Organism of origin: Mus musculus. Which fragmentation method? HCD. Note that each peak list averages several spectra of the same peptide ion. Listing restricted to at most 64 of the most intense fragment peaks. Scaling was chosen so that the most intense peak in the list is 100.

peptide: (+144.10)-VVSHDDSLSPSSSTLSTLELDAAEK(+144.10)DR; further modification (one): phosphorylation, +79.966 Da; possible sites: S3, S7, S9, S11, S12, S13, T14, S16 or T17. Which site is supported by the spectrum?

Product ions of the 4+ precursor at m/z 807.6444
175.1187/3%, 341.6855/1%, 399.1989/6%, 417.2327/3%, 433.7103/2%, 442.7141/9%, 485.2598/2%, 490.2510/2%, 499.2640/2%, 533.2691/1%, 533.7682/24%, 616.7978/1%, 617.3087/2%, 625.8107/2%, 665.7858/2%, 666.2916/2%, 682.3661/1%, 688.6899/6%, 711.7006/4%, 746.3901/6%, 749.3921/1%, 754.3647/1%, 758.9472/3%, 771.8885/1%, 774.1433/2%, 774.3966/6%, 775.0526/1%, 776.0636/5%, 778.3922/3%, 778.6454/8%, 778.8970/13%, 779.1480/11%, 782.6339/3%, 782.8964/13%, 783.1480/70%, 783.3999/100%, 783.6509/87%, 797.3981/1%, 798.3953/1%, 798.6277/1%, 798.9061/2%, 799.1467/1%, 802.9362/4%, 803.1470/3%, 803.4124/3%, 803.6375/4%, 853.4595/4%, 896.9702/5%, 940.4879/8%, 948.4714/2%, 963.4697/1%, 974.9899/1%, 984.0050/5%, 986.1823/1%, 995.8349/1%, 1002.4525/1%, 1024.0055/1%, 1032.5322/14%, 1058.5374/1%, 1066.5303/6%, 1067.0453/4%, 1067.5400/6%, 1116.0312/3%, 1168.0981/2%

Ion(s) b7(2+) at 442.7141 and y19(2+) at 1116.0312: match for S9, no match for S7. Localization to S9 is in line with y18(3+) at 688.6899, y17(2+) at 984.0050 and y18(2+) at 1032.5322; localization to S11 is not. Putting the modification on S9 matches y18(3+) at 688.6899, y16(2+) at 940.4879 and y18(2+) at 1032.5322; putting it on S12 does not. The peptide is (+144.10)-VVSHDDSLS(+79.97)PSSSTLSTLELDAAEK(+144.10)DR; the site is S9.

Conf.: strong
Other candidates: (+144.10)-VVSHDDS(+79.97)LSPSSSTLSTLELDAAEK(+144.10)DR	very weak
Ion assignments (first sequence):
m/z 175.1187: y1
m/z 341.6855: b5(2+)
m/z 399.1989: b6(2+)
m/z 417.2327: y6(2+)
m/z 433.7103: b7-18(2+)
m/z 442.7141: b7(2+)
m/z 490.2510: b8-18(2+)
m/z 533.7682: b9-98(2+)
m/z 625.8107: b11-98(2+)
m/z 665.7858: b11-18(2+)
m/z 666.2916: b11-18(2+) M+1
m/z 682.3661: b5
m/z 688.6899: y18(3+)
m/z 746.3901: y12(2+)
m/z 783.1480: precursor-98(4+)
m/z 783.3999: precursor-98(4+) M+1
m/z 783.6509: precursor-98(4+) M+2
m/z 797.3981: b6
m/z 802.9362: y13(2+)
m/z 803.1470: precursor-18(4+)
m/z 853.4595: y14(2+)
m/z 896.9702: y15(2+)
m/z 940.4879: y16(2+)
m/z 974.9899: y17-18(2+)
m/z 984.0050: y17(2+)
m/z 1032.5322: y18(2+)
m/z 1066.5303: b9-98
m/z 1067.0453: y19-98(2+)
m/z 1067.5400: y19-98(2+) M+1
m/z 1116.0312: y19(2+)